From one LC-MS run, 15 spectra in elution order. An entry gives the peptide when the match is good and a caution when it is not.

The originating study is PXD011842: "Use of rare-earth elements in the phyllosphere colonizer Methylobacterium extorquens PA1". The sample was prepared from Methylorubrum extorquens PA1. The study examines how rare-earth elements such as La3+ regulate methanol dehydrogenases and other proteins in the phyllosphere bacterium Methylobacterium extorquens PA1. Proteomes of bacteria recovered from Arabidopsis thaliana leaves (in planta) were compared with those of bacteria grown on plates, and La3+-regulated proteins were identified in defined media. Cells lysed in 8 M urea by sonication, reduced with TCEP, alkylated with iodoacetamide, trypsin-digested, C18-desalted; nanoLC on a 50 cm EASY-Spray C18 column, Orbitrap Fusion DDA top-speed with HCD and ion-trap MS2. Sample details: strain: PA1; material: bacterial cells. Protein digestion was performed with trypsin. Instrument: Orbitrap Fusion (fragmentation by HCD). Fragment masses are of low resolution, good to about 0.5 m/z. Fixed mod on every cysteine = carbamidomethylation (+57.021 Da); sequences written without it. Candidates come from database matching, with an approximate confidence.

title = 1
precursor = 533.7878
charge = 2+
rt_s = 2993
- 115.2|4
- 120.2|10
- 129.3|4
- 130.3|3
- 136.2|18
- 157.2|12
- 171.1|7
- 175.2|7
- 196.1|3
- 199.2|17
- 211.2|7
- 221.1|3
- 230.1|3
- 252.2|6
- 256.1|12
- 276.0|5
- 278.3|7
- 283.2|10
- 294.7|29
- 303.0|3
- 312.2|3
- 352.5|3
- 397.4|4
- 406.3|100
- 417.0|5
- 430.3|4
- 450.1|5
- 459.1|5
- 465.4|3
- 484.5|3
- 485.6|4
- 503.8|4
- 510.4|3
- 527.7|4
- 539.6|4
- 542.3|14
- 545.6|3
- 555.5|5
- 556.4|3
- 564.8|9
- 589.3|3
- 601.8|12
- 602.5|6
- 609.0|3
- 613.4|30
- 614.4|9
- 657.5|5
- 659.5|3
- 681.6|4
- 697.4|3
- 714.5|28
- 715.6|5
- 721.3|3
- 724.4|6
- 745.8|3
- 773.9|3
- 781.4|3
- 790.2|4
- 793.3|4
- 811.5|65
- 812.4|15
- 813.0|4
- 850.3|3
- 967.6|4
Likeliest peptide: VGVPTAGFYR - 99%
Modified residues: none
Bonds covered: 7 of 9
Matched peaks:
mz,ion
175.2,y1
542.3,y4
613.4,y5
714.5,y6
811.5,y7
406.3,y7^2+
967.6,y9
157.2,b2
256.1,b3
697.4,y6-17
120.2,F immonium
136.2,Y immonium
614.4,y5 isotope
715.6,y6 isotope
812.4,y7 isotope

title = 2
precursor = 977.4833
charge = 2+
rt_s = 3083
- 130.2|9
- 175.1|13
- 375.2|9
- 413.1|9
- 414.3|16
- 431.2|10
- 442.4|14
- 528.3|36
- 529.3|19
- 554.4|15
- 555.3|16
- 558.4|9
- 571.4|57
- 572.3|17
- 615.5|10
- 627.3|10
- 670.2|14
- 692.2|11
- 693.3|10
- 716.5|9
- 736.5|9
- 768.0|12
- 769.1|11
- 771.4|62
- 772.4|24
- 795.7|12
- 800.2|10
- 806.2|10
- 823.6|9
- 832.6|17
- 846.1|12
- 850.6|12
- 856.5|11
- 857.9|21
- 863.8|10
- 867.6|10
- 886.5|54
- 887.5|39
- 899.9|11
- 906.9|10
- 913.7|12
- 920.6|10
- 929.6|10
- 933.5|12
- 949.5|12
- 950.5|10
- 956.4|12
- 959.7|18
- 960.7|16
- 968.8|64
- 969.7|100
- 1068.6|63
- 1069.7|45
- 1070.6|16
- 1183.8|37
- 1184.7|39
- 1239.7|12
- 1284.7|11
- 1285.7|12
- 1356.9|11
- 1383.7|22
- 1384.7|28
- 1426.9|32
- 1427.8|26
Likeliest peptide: AANRDGADDVLWVPGQNR - 99%
Modified residues: none
Bonds covered: 8 of 17
Matched peaks:
mz,ion
175.1,y1
571.4,y5
856.5,y7
969.7,y8
1068.6,y9
1183.8,y10
1426.9,y13
528.3,b5
771.4,b8
886.5,b9
1284.7,b12
1383.7,b13
554.4,y5-17
968.8,prec-18^2+
572.3,y5 isotope
772.4,b8 isotope
887.5,b9 isotope
1069.7,y9 isotope
1427.8,y13 isotope

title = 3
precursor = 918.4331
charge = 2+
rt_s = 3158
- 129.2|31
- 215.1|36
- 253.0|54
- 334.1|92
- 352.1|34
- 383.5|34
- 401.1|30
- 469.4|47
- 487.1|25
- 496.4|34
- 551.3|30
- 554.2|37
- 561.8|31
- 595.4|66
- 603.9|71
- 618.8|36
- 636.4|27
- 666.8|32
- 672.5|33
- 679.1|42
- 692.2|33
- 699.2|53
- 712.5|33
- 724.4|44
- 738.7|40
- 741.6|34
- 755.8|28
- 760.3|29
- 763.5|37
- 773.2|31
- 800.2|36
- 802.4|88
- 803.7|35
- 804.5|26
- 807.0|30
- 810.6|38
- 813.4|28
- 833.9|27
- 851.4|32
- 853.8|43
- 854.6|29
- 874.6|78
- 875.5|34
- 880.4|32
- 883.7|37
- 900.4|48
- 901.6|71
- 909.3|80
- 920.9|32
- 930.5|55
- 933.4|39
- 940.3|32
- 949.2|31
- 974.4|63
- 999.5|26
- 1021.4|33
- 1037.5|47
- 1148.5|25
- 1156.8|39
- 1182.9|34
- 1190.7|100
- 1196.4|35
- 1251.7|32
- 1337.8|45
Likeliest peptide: HDVFFSEATLQGENGGK - 99%
Modified residues: none
Bonds covered: 7 of 16
Matched peaks:
mz,ion
802.4,y8
974.4,y10
1190.7,y12
1337.8,y13
253.0,b2
352.1,b3
933.4,b8
129.2,y1-18
487.1,y5-17
334.1,b3-18
909.3,prec-18^2+

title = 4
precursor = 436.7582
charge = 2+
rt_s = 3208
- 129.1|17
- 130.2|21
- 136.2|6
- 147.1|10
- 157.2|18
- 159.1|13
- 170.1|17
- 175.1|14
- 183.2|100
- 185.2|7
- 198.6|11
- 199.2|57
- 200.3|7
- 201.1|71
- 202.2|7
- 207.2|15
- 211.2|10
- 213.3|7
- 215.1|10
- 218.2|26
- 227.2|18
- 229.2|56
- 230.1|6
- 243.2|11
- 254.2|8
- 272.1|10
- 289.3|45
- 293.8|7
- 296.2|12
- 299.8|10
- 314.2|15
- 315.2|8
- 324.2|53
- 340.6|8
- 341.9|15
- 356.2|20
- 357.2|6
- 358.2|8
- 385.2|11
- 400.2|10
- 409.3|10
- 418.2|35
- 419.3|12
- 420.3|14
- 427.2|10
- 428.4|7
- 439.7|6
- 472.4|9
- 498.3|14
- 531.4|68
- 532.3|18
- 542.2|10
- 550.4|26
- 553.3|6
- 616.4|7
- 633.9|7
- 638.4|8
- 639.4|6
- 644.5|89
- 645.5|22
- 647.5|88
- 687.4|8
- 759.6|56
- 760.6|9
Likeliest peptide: LDLLEAAK - 99%
Modified residues: none
Bonds covered: 7 of 7
Matched peaks:
mz,ion
147.1,y1
218.2,y2
289.3,y3
418.2,y4
531.4,y5
644.5,y6
759.6,y7
229.2,b2
129.1,y1-18
130.2,y1-17
211.2,b2-18
324.2,b3-18
201.1,a2
314.2,a3
419.3,y4 isotope
532.3,y5 isotope
645.5,y6 isotope
760.6,y7 isotope

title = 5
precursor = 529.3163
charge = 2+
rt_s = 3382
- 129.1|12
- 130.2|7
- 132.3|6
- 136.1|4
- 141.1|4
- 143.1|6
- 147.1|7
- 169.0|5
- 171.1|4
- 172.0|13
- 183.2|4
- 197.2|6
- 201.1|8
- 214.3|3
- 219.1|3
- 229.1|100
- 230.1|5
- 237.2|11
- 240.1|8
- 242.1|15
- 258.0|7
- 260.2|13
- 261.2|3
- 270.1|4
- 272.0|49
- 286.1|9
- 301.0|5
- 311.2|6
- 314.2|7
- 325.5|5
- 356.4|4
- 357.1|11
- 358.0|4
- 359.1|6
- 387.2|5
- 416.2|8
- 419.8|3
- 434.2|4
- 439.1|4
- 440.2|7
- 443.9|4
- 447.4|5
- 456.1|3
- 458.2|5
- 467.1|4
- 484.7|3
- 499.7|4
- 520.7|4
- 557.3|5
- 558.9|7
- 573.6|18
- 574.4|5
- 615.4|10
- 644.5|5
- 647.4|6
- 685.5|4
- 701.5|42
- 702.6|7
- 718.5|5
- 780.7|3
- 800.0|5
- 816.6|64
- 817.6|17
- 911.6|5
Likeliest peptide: AGLDGATLVIK - 99%
Modified residues: none
Bonds covered: 7 of 10
Matched peaks:
mz,ion
147.1,y1
260.2,y2
573.6,y5
644.5,y6
701.5,y7
816.6,y8
129.1,b2
242.1,b3
357.1,b4
214.3,a3
702.6,y7 isotope
817.6,y8 isotope

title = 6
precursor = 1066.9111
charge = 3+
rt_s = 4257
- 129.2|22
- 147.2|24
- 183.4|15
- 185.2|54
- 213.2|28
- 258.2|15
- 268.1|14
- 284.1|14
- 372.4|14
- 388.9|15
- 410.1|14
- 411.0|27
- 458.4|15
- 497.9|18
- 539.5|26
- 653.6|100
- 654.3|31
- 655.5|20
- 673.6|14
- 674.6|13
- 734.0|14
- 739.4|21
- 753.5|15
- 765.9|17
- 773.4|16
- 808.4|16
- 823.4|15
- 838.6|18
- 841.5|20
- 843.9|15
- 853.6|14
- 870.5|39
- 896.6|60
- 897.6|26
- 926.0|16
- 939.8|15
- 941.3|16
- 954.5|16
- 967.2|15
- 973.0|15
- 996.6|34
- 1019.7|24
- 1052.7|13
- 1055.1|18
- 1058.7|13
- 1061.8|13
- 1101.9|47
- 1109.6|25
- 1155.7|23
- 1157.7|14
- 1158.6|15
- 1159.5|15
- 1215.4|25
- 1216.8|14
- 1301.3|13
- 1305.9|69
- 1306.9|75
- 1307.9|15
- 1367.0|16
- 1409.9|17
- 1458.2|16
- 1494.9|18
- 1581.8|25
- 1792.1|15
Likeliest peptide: VIAGESVDVKPGNAAPIGSMPVGTIVHNVELK - 90%
Modified residues: none
Bonds covered: 11 of 31
Matched peaks:
mz,ion
147.2,y1
739.4,y6
838.6,y7
1052.7,y9
1109.6,y10
1305.9,y12
653.6,y12^2+
967.2,y19^2+
1458.2,y29^2+
213.2,b2
284.1,b3
870.5,b9
753.5,b16^2+
129.2,y1-18
185.2,a2

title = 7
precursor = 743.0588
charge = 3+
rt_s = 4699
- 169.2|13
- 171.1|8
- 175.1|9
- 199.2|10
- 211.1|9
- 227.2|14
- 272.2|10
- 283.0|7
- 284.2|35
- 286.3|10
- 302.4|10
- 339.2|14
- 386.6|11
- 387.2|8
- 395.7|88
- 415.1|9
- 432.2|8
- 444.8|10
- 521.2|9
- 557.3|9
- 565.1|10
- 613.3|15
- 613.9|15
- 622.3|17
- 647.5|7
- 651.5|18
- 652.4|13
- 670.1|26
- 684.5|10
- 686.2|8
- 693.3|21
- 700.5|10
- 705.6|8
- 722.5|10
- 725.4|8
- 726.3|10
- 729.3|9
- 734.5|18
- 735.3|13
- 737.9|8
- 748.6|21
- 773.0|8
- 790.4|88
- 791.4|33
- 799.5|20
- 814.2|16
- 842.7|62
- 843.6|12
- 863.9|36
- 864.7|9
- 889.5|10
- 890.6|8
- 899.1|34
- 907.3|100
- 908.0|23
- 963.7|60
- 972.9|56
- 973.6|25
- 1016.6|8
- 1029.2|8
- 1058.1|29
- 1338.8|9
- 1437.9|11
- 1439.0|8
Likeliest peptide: LGLMSEEVRLPLVPATEGCR - 99%
Modified residues: only the fixed ones
Bonds covered: 13 of 19
Matched peaks:
mz,ion
175.1,y1
521.2,y4
622.3,y5
693.3,y6
790.4,y7
395.7,y7^2+
889.5,y8
734.5,y13^2+
863.9,y15^2+
907.3,y16^2+
972.9,y17^2+
1029.2,y18^2+
705.6,y19^3+
171.1,b2
284.2,b3
415.1,b4
565.1,b10^2+
1338.8,b12
670.1,b12^2+
1437.9,b13
725.4,y13-18^2+
963.7,y17-18^2+
387.2,a4
613.3,b11^2+ or b6-18
791.4,y7 isotope
1439.0,b13 isotope

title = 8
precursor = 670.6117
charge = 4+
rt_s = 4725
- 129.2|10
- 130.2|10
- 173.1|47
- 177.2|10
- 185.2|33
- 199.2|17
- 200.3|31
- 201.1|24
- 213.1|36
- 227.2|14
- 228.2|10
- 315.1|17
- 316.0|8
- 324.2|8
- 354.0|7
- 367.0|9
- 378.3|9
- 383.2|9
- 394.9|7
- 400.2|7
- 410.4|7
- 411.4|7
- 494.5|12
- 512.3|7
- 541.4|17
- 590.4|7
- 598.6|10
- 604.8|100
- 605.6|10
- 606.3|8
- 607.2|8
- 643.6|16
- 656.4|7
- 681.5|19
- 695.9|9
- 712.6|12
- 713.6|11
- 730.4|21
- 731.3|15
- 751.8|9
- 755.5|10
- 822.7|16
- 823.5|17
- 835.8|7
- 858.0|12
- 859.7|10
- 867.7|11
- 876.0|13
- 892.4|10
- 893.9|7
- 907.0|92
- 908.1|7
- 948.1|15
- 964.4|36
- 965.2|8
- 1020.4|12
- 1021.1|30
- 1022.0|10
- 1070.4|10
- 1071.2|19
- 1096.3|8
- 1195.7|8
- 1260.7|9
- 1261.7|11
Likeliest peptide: SLNLLVLDPAALAKPDEVSDDEARK - 99%
Modified residues: none
Bonds covered: 9 of 24
Matched peaks:
mz,ion
1260.7,y11
730.4,y13^2+
822.7,y15^2+
858.0,y16^2+
604.8,y17^3+
964.4,y18^2+
1020.4,y19^2+
1070.4,y20^2+
315.1,b3
541.4,b5
173.1,a2
400.2,a4

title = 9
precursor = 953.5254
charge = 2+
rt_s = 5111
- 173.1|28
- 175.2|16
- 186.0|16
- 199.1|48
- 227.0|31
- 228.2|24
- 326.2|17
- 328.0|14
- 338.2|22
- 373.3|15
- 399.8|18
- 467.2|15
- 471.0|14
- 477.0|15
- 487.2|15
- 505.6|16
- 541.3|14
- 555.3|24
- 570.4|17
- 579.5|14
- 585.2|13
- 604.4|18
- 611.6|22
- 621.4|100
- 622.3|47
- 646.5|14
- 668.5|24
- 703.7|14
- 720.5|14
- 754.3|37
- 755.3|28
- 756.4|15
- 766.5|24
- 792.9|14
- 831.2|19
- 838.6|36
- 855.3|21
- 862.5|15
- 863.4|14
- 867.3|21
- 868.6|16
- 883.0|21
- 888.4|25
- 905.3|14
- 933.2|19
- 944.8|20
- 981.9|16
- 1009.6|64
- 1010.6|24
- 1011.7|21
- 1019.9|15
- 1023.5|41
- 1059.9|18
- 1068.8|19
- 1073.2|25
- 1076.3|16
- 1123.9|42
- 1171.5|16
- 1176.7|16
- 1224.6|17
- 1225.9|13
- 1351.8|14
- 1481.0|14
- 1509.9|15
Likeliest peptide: LIAEQGATIFAAVPSVYR - 90%
Modified residues: none
Bonds covered: 8 of 17
Matched peaks:
mz,ion
175.2,y1
338.2,y2
621.4,y5
720.5,y6
862.5,y8
1009.6,y9
505.6,y9^2+
1351.8,y13
227.0,b2
555.3,b5
604.4,y5-17
766.5,b8-18
199.1,a2
944.8,prec-18^2+
622.3,y5 isotope
1010.6,y9 isotope

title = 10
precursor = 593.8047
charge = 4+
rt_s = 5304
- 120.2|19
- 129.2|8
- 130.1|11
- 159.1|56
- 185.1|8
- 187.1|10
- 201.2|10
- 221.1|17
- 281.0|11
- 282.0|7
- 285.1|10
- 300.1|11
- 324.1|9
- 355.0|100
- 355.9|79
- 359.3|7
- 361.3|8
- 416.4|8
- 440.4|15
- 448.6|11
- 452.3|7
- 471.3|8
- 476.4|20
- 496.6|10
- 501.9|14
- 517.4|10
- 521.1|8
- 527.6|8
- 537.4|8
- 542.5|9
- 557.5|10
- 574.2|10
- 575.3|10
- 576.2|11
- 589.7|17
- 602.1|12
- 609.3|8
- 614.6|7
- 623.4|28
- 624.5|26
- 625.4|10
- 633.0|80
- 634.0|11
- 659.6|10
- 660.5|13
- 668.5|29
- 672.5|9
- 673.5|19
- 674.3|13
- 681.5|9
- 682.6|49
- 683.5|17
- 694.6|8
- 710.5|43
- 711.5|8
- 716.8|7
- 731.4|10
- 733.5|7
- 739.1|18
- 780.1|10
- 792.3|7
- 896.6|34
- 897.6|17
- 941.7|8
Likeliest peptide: WHDGKPVTVEDVIWSFDTLK - 99%
Modified residues: none
Bonds covered: 7 of 19
Matched peaks:
mz,ion
361.3,y3
476.4,y4
623.4,y5
710.5,y6
896.6,y7
633.0,b11^2+
682.6,b12^2+
739.1,b13^2+
129.2,y1-18
130.1,y1-17
673.5,b12-18^2+
589.7,prec-18^4+
120.2,F immonium
159.1,W immonium
711.5,y6 isotope
897.6,y7 isotope

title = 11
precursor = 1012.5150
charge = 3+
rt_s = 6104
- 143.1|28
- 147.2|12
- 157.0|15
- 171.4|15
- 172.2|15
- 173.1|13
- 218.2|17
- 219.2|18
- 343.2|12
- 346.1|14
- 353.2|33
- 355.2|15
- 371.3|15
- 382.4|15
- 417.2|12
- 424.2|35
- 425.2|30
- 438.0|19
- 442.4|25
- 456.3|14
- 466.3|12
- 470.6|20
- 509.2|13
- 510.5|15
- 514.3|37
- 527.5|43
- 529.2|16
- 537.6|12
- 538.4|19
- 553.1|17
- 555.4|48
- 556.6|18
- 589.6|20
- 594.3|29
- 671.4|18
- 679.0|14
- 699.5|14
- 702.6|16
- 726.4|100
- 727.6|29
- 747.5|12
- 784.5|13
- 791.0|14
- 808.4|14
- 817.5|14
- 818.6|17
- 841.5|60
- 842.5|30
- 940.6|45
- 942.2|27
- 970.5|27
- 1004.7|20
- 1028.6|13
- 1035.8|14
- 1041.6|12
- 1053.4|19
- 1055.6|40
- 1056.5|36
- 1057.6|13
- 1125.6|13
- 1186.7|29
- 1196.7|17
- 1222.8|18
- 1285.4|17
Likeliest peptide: LGLSLAPASEIGLGDEGVAVMDVDPDGPAAAK - 45% / LGLSLAPASELGLGDEGVAVMDVDPDGPAAAK - 45%
Matched peaks (top candidate):
mz,ion
147.2,y1
218.2,y2
514.3,y6
726.4,y8
841.5,y9
940.6,y10
1055.6,y11
1186.7,y12
679.0,y14^2+
371.3,b4
555.4,b6
1222.8,b13
791.0,b17^2+
353.2,b4-18
343.2,y4-17 or a4
556.6,b6 isotope
842.5,y9 isotope

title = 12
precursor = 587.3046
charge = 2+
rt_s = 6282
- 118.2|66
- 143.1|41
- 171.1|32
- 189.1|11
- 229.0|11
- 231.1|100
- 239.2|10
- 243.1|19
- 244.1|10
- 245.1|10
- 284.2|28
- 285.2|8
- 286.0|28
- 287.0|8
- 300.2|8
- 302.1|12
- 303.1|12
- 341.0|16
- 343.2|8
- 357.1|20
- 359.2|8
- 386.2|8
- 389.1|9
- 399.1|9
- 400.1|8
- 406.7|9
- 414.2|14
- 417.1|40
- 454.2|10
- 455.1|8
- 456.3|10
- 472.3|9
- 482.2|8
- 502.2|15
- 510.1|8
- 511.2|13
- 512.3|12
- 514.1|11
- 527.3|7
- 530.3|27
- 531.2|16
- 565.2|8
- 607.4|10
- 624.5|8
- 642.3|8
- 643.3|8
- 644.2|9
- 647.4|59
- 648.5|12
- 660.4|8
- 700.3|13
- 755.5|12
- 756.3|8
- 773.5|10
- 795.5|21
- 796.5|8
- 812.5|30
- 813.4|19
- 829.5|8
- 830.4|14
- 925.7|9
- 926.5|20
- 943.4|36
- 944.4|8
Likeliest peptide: GLIENPMGMLV - 99%
Modified residues: none
Bonds covered: 8 of 10
Matched peaks:
mz,ion
118.2,y1
231.1,y2
647.4,y6
171.1,b2
284.2,b3
527.3,b5
624.5,b6
755.5,b7
812.5,b8
943.4,b9
143.1,a2
648.5,y6 isotope
813.4,b8 isotope
944.4,b9 isotope

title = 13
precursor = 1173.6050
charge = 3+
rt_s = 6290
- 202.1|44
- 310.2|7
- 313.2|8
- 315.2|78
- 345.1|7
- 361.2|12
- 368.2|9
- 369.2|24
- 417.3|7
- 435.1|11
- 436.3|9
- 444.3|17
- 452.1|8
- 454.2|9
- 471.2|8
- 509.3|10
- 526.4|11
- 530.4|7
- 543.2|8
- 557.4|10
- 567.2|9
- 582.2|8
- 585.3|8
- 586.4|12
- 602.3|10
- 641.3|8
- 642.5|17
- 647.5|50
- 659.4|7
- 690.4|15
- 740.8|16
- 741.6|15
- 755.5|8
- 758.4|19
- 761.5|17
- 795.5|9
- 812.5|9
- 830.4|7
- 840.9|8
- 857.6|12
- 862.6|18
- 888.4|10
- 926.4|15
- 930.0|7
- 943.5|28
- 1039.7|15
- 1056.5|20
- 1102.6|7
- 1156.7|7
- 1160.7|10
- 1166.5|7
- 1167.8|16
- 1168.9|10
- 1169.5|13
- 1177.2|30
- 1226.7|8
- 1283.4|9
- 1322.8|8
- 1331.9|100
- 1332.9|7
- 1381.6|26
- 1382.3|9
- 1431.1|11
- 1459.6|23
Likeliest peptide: SNLVGMGVVPLVFQGEESWESLGLKGDETVTIK - 90%
Modified residues: none
Bonds covered: 15 of 32
Matched peaks:
mz,ion
361.2,y3
690.4,y6
862.6,y8
1160.7,y11
1039.7,y19^2+
1177.2,y21^2+
1226.7,y22^2+
1283.4,y23^2+
1331.9,y24^2+
888.4,y24^3+
1381.6,y25^2+
1431.1,y26^2+
1459.6,y27^2+
202.1,b2
315.2,b3
471.2,b5
602.3,b6
659.4,b7
758.4,b8
857.6,b9
1322.8,y24-18^2+
454.2,b5-17
585.3,b6-17
641.3,b7-18
1167.8,prec-18^3+

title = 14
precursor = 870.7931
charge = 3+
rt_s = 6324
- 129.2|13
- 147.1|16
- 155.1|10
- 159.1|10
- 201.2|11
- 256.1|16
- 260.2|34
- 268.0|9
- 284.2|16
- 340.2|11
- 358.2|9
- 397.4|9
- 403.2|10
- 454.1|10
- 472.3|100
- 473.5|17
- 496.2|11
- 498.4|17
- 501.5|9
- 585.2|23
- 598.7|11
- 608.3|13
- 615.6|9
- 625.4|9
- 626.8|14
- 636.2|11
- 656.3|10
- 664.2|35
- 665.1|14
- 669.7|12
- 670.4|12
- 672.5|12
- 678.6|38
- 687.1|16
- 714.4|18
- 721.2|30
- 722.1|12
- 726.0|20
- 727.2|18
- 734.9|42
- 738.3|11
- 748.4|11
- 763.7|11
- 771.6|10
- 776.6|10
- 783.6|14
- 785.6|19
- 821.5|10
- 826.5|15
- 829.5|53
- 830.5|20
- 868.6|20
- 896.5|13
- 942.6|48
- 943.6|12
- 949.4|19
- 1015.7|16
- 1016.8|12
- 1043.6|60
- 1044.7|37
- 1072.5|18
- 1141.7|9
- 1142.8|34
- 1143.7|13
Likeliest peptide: GKGCPTFGPLGPWLVTLDEIPDLK - 99%
Modified residues: only the fixed ones
Bonds covered: 12 of 23
Matched peaks:
mz,ion
147.1,y1
260.2,y2
472.3,y4
714.4,y6
829.5,y7
942.6,y8
1043.6,y9
1142.8,y10
748.4,b7
1015.7,b10
1072.5,b11
678.6,b13^2+
734.9,b14^2+
726.0,b14-18^2+
403.2,b4 or b8^2+
159.1,W immonium
473.5,y4 isotope
830.5,y7 isotope
943.6,y8 isotope
1016.8,b10 isotope
1044.7,y9 isotope
1143.7,y10 isotope

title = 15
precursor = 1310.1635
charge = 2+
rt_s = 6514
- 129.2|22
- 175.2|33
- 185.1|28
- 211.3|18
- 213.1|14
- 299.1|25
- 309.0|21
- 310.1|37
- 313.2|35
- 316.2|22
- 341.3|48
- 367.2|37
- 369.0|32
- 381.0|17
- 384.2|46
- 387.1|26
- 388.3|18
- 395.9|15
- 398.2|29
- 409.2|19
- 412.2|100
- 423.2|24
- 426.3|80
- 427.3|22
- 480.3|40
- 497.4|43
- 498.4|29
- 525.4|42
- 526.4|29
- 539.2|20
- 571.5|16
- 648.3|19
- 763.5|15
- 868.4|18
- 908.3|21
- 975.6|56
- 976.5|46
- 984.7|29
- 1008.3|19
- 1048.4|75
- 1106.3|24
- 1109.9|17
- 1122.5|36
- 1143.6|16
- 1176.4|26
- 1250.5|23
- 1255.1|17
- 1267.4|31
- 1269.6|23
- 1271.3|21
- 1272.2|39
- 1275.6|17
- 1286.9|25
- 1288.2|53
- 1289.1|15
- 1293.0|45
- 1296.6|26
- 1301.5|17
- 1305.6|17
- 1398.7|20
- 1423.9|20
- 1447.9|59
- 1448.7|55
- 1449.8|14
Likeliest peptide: LAALGVPAFACTPDLFPDMMAAAIR - 90%
Modified residues: only the fixed ones
Bonds covered: 10 of 24
Matched peaks:
mz,ion
175.2,y1
763.5,y7
975.6,y9
1122.5,y10
1447.9,y13
1048.4,y19^2+
185.1,b2
369.0,b4
426.3,b5
525.4,b6
1269.6,b13
412.2,y4-18
398.2,a5
497.4,a6
341.3,y3-18 or a4
1301.5,prec-18^2+
427.3,b5 isotope
1448.7,y13 isotope